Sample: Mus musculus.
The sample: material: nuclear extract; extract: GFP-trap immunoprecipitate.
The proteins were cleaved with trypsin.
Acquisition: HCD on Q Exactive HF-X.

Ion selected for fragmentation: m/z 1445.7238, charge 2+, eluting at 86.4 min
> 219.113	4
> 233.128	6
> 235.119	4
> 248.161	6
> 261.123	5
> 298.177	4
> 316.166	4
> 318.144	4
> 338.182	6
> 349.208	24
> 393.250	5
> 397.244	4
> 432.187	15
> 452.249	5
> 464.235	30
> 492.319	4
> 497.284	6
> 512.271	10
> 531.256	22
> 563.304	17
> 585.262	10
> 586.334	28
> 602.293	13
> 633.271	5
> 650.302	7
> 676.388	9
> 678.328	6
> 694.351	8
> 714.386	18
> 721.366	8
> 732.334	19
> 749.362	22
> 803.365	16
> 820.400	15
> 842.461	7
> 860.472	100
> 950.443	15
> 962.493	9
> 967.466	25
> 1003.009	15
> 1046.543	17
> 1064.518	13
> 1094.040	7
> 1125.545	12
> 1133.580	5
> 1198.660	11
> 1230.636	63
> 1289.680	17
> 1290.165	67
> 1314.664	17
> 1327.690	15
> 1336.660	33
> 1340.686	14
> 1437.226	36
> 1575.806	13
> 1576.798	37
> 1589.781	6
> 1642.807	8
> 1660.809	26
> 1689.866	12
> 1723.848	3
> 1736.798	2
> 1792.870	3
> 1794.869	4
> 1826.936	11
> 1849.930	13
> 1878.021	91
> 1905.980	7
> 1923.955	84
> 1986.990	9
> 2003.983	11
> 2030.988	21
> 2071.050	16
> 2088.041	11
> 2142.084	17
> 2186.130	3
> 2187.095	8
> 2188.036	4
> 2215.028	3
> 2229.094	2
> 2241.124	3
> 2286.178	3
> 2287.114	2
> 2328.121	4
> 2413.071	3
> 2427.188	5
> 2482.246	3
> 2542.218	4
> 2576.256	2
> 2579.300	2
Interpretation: AFPYGNVAFPHLTSSAPSWPSLVDTTK - confident, 99%
PTMs: none
Chemical formula: C135H196N32O39
Calculated monoisotopic mass: 2889.4337 Da
Error: -0.2 ppm
Bond coverage: 18 of 26
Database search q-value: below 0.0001
Taxon: Mus musculus
Measured neutral mass: 2889.433 Da
Order not fixed by the main ion series: A1-F2, Y4-V7, T13-S15, P20-S21, T26-K27
Labelled peaks:
y8	860.472
y11	1230.636
y15	1576.798
precursor-NH3++	1437.226
y25++	1336.660
y4	464.235
b16	1660.809
b9	967.466
y3	349.208
b7	749.362
internal PYGNV	531.256
b19	2030.988
b7-NH3	732.334
y5	563.304
y20	2142.084
b12	1314.664
y9	1046.543
y19	2071.050
b8-NH3	803.365
b8	820.400
b9-NH3	950.443
internal PYGN	432.187
b10	1064.518
internal PYGNVA	602.293
y16	1689.866
y17	1826.936
internal PSLVD	512.271
y18++	962.493
y6	676.388
b16-H2O	1642.807
a7	721.366
y8-H2O	842.461
y18-H2O	1905.980
b15	1589.781
y2	248.161
internal PY-CO	233.128
b23	2427.188
y10	1133.580
internal PY	261.123
b6-NH3	633.271
internal PSLV	397.244
internal PH	235.119
internal PSL	298.177
b3	316.166
b2	219.113
b22	2328.121
internal PYG	318.144
b24	2542.218